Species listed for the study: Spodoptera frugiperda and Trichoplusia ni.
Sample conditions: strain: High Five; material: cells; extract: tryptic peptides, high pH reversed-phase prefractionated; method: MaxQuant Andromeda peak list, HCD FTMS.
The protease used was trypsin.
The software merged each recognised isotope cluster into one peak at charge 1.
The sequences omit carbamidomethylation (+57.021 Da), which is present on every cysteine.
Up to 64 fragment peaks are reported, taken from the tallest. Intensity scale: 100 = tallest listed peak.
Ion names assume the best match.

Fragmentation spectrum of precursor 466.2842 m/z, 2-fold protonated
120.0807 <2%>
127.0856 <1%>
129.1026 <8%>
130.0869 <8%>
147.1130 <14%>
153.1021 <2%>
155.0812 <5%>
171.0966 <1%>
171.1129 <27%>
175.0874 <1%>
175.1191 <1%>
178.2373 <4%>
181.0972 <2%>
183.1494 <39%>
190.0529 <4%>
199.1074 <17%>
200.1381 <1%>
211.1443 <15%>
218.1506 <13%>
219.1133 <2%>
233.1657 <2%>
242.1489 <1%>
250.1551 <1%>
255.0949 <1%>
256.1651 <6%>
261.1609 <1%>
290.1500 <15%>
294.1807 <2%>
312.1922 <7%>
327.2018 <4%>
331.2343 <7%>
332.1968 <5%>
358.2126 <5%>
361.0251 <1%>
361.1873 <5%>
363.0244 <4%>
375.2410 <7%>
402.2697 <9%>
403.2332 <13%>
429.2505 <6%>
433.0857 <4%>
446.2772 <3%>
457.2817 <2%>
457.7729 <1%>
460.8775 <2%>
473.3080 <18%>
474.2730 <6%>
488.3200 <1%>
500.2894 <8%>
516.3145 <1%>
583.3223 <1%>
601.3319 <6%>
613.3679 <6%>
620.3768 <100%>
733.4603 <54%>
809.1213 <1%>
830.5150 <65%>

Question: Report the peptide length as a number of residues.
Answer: The peptide is 9 residues long.

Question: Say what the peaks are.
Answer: 147.1130 y1 +K, 218.1506 y2 +A, 331.2343 y3 +L, 402.2697 y4 +A, 473.3080 y5 +A, 620.3768 y6 +F, 733.4603 y7 +I, 830.5150 y8 +P, 199.1074 b2 +TP, 312.1922 b3 +I, 601.3319 b6 +FAA, 129.1026 y1-H2O, 130.0869 y1-NH3, 200.1381 y2-H2O, 181.0972 b2-H2O, 294.1807 b3-H2O, 583.3223 b6-H2O, 171.1129 a2, 457.2817 precursor-H2O++, 457.7729 precursor-NH3++, 183.1494 internal PI-CO, 211.1443 internal PI, 219.1133 internal FA, 233.1657 internal IF-CO, 256.1651 internal AAL, 261.1609 internal IF, 290.1500 internal FAA, 327.2018 internal AALA, 332.1968 internal IFA, 358.2126 internal PIF, 403.2332 internal IFAA, 429.2505 internal PIFA, 500.2894 internal PIFAA, 613.3679 internal PIFAAL, 120.0807 F immonium

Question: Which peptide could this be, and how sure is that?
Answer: TPIFAALAK, probability 0.99

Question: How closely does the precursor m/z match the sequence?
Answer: Calculation gives m/z 466.2842, hence an error of 0.0 ppm.

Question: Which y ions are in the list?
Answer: y1, y2, y3, y4, y5, y6, y7 and y8.